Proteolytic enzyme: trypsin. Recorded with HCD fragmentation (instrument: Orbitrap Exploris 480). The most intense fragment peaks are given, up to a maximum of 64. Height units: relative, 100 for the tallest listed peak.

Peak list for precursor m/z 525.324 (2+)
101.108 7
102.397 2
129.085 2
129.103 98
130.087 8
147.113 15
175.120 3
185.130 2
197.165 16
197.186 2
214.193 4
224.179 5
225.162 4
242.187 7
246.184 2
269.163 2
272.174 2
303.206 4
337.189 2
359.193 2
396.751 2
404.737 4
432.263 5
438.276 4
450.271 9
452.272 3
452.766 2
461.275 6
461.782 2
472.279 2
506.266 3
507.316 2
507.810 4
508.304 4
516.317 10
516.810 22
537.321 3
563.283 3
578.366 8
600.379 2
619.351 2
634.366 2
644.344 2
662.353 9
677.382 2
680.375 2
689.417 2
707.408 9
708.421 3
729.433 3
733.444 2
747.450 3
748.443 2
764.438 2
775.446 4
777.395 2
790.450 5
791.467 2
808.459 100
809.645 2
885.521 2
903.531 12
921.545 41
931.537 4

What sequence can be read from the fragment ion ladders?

Since the precursor at m/z 525.324 has charge 2+, its neutral mass is 1048.633 Da.

y ladder (C-terminus first), start = water + proton (19.018):
y1 147.113: +128.095 = K
y2 246.184: +99.071 = V
y3 303.206: +57.022 = G
y4 450.271: +147.065 = F
y5 578.366: +128.095 = K
y6 707.408: +129.042 = E
y7 808.459: +101.051 = T
y8 921.545: +113.086 = L/I
The whole peptide (MH+) lies 128.10 above the last y ion, matching K

b series, N-terminal end first, starting from the mass of a proton (1.007):
b2 242.187: +241.180 = a mass that would fit K + L/I
b4 472.279: +230.092 = a mass that would fit E + T, or M + V
b5 600.379: +128.100 = K
b6 747.450: +147.071 = F
b8 903.531: +156.081 = a mass that would fit G + V
Between the last b ion and the whole peptide (MH+ - H2O): 128.10 = K

Peptide matched to the spectrum: KITEKFGVK, computed mass 1048.628 Da. Caveat: nothing in these steps tells L from I.

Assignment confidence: near certain, 99%
Peak identities:
a(1)	101.108
y(1)-H2O	129.103
y(1)-NH3	130.087
y(1)	147.113
a(2)	214.193
b(2)-H2O	224.179
b(2)-NH3	225.162
b(2)	242.187
y(2)	246.184
y(3)	303.206
TEK internal	359.193
y(7) 2+	404.737
y(4)-H2O	432.263
y(4)	450.271
b(8) 2+	452.272
y(8)-NH3 2+	452.766
y(8) 2+	461.275
b(4)	472.279
TEKF internal	506.266
parent-H2O 2+	516.317
parent-NH3 2+	516.810
y(5)	578.366
b(5)	600.379
y(6)	707.408
b(6)-H2O	729.433
b(6)	747.450
y(7)-H2O	790.450
y(7)	808.459
b(8)-H2O	885.521
b(8)	903.531
y(8)	921.545